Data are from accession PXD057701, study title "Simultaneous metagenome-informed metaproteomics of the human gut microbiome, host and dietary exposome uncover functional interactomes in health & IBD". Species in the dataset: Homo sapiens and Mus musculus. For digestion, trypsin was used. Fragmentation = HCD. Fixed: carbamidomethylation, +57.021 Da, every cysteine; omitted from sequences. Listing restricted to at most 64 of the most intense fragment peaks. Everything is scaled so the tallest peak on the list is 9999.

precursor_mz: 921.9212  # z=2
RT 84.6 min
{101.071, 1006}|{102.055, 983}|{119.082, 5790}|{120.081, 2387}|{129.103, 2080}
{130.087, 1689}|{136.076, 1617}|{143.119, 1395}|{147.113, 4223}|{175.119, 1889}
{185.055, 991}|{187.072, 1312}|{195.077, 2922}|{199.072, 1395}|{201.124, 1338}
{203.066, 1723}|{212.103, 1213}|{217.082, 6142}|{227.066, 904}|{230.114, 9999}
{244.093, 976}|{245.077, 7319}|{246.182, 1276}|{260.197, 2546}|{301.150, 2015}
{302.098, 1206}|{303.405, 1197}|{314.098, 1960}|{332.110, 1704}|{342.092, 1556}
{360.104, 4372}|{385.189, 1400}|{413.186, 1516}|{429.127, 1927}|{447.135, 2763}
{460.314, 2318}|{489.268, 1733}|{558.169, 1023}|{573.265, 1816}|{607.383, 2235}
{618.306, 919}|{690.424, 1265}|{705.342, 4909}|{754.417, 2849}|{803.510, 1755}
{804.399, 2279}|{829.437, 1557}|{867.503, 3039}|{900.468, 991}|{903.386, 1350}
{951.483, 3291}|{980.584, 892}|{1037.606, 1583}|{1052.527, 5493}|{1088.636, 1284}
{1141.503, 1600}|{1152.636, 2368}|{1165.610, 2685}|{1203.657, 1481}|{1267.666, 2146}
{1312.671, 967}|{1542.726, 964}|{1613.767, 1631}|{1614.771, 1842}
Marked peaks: y_1 at 147.113 | y_2 at 260.197 | y_4 at 460.314 | y_5 at 607.383 | y_6 at 754.417 | y_7 at 867.503 | y_8 at 980.584 | y_9 at 1037.606 | y_10 at 1152.636 | y_11 at 1267.666 | b_2 at 245.077 | b_3 at 360.104 | b_4 at 447.135 | y_1-H2O at 129.103 | y_1-NH3 at 130.087 | y_10-CH4SO at 1088.636 | y_11-CH4SO at 1203.657 | b_2-H2O at 227.066 | b_3-H2O at 342.092 | b_4-H2O at 429.127 | b_5-H2O at 558.169 | a_2 at 217.082 | a_3 at 332.110 | imm E at 102.055 | imm F at 120.081
Candidates, best first:
* DEDSEDN(deam)GIIM(ox)FSILK: 0.99
Mods: deamidation on N7 and oxidation on M11
Formula: C78H123N17O32S
Calculated mass: 1841.8241 Da
Precursor error: +2.0 ppm
Explained intensity: 43%
Cleavages seen: 13 of 15
Taxon: Mus musculus
Neutral mass: 1841.828 Da